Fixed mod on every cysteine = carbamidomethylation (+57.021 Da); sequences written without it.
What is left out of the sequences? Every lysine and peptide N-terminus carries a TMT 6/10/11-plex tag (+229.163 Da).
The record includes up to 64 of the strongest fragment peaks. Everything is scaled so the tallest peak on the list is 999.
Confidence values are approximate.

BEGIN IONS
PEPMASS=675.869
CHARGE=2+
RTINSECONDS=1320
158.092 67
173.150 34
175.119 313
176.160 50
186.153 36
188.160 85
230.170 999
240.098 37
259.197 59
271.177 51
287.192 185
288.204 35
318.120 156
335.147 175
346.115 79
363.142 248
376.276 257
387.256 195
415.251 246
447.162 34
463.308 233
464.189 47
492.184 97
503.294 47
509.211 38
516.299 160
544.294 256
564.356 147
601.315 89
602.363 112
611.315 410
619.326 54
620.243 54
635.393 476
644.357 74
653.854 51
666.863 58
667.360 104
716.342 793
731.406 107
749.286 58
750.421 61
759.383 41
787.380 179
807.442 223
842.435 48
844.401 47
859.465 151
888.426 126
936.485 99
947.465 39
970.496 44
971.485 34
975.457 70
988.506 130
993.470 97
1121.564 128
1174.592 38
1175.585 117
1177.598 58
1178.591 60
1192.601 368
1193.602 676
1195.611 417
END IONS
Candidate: GQEGDATSK
ID confidence: very high, 99%
Competing matches: none close
Mods: only the fixed ones
Elemental formula: C50[13C]8H97N13[15N]2O21
Calculated mass: 1349.7193 Da
Matched intensity: 51%
Bonds covered: 8 of 8
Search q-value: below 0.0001
Protein match: Periaxin (Prx, O55103)
Observed mass: 1349.723 Da
Fragment matches: 230.170 tag ion, 259.197 a1, 287.192 b1, 376.276 y1, 387.256 a2, 415.251 b2, 463.308 y2, 516.299 a3, 544.294 b3, 564.356 y3, 601.315 b4, 635.393 y4, 666.863 parent-H2O++, 667.360 parent-NH3++, 716.342 b5, 750.421 y5, 759.383 a6, 787.380 b6, 807.442 y6, 888.426 b7, 936.485 y7, 947.465 a8, 975.457 b8

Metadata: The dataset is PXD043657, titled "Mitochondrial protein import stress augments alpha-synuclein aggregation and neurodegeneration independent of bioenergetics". Species of origin: Mus musculus. Sample conditions: material: spinal cord, Triton X-100 insoluble fraction; extract: 0.5% Triton X-100 insoluble fraction. Proteolysis: trypsin. The measurements were made on Orbitrap Fusion Lumos.